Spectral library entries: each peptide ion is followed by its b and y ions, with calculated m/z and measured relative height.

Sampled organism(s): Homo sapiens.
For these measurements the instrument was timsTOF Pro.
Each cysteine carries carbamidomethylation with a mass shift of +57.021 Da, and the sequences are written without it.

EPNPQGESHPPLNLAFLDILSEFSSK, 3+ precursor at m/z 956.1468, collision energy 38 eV
468.25	51	y4
569.80	85	y10 2+
597.29	53	y5
678.86	100	y12 2+
684.32	27	y6
699.33	49	b13 2+
755.87	53	b14 2+
797.40	45	y7
839.35	70	b8
864.92	63	b16 2+
910.49	38	y8
946.01	60	y17 2+
976.41	43	b9
1025.52	42	y9
1058.06	56	y19 2+
1138.60	6	y10
1285.67	45	y11

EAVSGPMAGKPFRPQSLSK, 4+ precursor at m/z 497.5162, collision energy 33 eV
658.38	84	y12 2+
659.37	100	y6
962.54	66	y8
1059.59	72	y9
1187.69	90	y10
1244.71	98	y11
1446.79	42	y13

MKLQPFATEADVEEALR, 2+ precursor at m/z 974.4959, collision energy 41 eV
488.28	100	y4
501.29	99	b4
816.44	11	b7
902.46	70	y8
1132.55	33	y10
1447.71	69	y13

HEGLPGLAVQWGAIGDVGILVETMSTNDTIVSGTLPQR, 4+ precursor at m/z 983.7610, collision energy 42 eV
400.23	69	y3
437.21	46	b4
437.74	100	b9 2+
485.79	89	y9 2+
513.31	65	y4
594.81	98	b11 2+
614.36	63	y5
623.32	91	b12 2+
658.84	73	b13 2+
671.38	89	y6
715.38	87	b14 2+
744.89	66	y14 2+
758.42	66	y7
775.41	59	b8
801.41	65	b16 2+
850.94	45	b17 2+
857.48	50	y8
874.48	32	b9
879.45	28	b18 2+
935.99	75	b19 2+
970.57	62	y9
992.54	76	b20 2+
1002.54	71	b10
1116.58	21	y21 2+
1252.14	81	y24 2+
1266.15	9	b25 2+
1488.77	21	y14

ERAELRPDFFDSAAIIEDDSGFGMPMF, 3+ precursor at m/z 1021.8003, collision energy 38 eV
297.13	26	y2
394.18	100	y3
484.25	38	b8 2+
525.22	26	y4
557.79	52	b9 2+
582.24	43	y5
631.32	51	b10 2+
688.83	38	b11 2+
729.31	29	y6
767.87	66	b13 2+
786.33	33	y7
803.39	48	b14 2+
859.93	63	b15 2+
916.47	47	b16 2+
967.50	35	b8
980.99	33	b17 2+
1038.51	43	b18 2+
1096.02	94	b19 2+
1168.05	21	b21 2+
1232.46	15	y11
1241.58	25	b22 2+
1270.09	45	b23 2+
1335.61	47	b24 2+
1345.54	4	y12
1449.66	34	b26 2+

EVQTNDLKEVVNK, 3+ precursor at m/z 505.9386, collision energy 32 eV
261.16	58	y2
358.72	41	y6 2+
360.22	100	y3
415.26	36	y7 2+
459.29	45	y4
464.74	30	b8 2+
572.27	40	b5
580.32	66	y10 2+
588.34	45	y5
628.33	20	b11 2+
644.35	30	y11 2+
716.43	96	y6
829.51	30	y7
928.47	9	b8
944.54	41	y8
1057.52	11	b9
1058.58	66	y9
1159.63	24	y10